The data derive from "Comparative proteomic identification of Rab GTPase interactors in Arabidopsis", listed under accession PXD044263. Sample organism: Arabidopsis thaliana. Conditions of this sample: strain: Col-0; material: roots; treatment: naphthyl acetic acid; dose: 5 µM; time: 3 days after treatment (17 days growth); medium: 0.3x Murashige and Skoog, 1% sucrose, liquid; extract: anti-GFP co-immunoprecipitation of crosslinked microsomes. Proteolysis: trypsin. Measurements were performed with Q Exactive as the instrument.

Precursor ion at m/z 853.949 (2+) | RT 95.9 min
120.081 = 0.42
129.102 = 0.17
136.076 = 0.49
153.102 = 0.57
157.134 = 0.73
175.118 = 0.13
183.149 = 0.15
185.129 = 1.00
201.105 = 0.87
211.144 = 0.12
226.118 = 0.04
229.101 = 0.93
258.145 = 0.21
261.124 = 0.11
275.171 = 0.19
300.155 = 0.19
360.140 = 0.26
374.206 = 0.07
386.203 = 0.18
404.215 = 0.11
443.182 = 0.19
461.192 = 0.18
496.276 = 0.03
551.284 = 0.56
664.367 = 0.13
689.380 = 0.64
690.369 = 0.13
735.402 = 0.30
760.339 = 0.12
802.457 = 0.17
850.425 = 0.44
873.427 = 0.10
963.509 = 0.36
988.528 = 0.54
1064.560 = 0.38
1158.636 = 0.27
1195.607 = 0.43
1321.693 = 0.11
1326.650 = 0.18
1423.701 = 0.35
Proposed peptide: ALVPMMTLDALFEQK 99%
PTMs: none
Chemical formula: C77H127N17O22S2
Matched intensity: 68%
Backbone bonds with an ion: 12 of 14
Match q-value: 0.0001
Source protein: Hypersensitive-induced response protein 4 (HIR4, Q9FHM7)
Taxon: Arabidopsis thaliana
Fragment ions: {"Imm-F": 120.081, "y1-H2O": 129.102, "a2": 157.134, "b2": 185.129, "PM-CO internal": 201.105, "PM internal": 229.101, "y2-NH3": 258.145, "y2": 275.171, "LDA internal": 300.155, "PMM internal": 360.140, "y3-H2O": 386.203, "y3": 404.215, "PMMT internal": 461.192, "y4": 551.284, "y5": 664.367, "y6": 735.402, "y7": 850.425, "y8": 963.509, "y9": 1064.560, "y10": 1195.607, "y11": 1326.650, "y12": 1423.701}